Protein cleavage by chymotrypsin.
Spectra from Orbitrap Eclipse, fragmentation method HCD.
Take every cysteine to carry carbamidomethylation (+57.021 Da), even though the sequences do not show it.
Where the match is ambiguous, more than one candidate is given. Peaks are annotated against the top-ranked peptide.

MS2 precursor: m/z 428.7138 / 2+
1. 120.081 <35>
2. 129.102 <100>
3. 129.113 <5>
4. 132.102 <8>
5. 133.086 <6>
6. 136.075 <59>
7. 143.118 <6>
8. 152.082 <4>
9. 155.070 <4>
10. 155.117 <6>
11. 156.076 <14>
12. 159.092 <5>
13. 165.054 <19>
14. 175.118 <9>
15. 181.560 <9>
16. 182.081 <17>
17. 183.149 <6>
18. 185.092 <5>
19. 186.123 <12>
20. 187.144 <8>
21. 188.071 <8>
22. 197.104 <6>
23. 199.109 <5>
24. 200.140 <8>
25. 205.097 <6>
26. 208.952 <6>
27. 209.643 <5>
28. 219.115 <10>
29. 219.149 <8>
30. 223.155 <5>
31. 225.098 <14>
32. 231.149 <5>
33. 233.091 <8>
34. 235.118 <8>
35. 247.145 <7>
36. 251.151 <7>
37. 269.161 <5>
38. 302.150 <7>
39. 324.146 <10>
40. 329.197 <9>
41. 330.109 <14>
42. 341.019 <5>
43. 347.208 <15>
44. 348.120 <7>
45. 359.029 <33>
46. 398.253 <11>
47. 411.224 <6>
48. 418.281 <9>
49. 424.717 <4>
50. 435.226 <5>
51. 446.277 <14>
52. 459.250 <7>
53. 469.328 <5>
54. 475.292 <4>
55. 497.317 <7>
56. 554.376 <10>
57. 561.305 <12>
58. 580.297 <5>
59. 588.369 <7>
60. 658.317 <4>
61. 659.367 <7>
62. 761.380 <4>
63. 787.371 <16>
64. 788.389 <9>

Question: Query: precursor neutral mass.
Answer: Multiplying (m/z − 1.00728) by 2 gives a neutral mass of 855.413 Da.

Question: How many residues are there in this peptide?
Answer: Its length is 7 residues.

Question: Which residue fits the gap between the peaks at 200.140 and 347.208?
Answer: The match is phenylalanine (F): gap 147.068, residue mass 147.068.

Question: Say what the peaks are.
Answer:
  136.075 immonium Y
  120.081 immonium F
  182.081 y1
  347.208 b3
  446.277 b4
  561.305 b5
  418.281 a4
  329.197 b3-H2O
  200.140 b2
  658.317 b6-NH3

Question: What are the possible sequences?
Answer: KAFVDNY, secure

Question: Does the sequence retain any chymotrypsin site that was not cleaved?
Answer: 1 left uncut: after F3.

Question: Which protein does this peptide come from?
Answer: Active breakpoint cluster region-related protein (ABR, Q12979), residues 185 to 191.

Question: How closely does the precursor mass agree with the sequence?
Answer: m/z calculated: 428.7136. Resulting error: +0.4 ppm.

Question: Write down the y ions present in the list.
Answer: y1.